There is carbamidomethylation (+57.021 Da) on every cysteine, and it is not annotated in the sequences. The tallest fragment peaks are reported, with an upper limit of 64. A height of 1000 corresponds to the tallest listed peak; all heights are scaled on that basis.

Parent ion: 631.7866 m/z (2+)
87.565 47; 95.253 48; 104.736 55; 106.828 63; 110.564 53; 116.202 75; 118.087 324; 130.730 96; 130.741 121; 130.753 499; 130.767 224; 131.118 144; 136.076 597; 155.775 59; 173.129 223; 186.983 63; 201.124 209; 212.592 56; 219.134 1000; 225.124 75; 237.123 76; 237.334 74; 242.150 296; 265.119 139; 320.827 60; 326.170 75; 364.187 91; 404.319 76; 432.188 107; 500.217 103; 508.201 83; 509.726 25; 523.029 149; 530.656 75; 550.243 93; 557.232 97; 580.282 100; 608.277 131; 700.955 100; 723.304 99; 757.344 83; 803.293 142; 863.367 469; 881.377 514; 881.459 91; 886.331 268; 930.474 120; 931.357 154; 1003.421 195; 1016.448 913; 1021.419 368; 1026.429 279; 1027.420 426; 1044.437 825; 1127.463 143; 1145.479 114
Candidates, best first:
  IQDNHDGTYTV, 99%
Chemical formula: C53H79N15O21
Precursor mass error: +0.9 ppm
Backbone bonds with an ion: 6 of 10
Organism: Homo sapiens
Neutral mass: 1261.559 Da
Identified fragments: 118.087 y1 +V | 219.134 y2 +T | 1021.419 y9 | 242.150 b2 +IQ | 608.277 b5 +DNH | 723.304 b6 +D | 881.377 b8 +GT | 1044.437 b9 +Y | 1145.479 b10 +T | 201.124 y2-H2O | 364.187 y3-H2O | 1003.421 y9-H2O | 225.124 b2-NH3 | 863.367 b8-H2O | 432.188 b8-H2O^2+ | 1026.429 b9-H2O | 1027.420 b9-NH3 | 1127.463 b10-H2O | 580.282 a5 | 1016.448 a9 | 237.123 int(TY-CO) | 265.119 int(TY) | 136.076 Imm-Y

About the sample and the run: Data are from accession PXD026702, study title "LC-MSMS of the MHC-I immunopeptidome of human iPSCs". The sample was prepared from Homo sapiens. Conditions of this sample: strain: hiPSC22; material: cells; treatment: interferon gamma; dose: 40 ng/mL; time: 72 hours; extract: MHC class I immunoprecipitation (W6/32). Protease treatment was omitted before the peptides were measured. Instrument for these spectra: Q Exactive HF.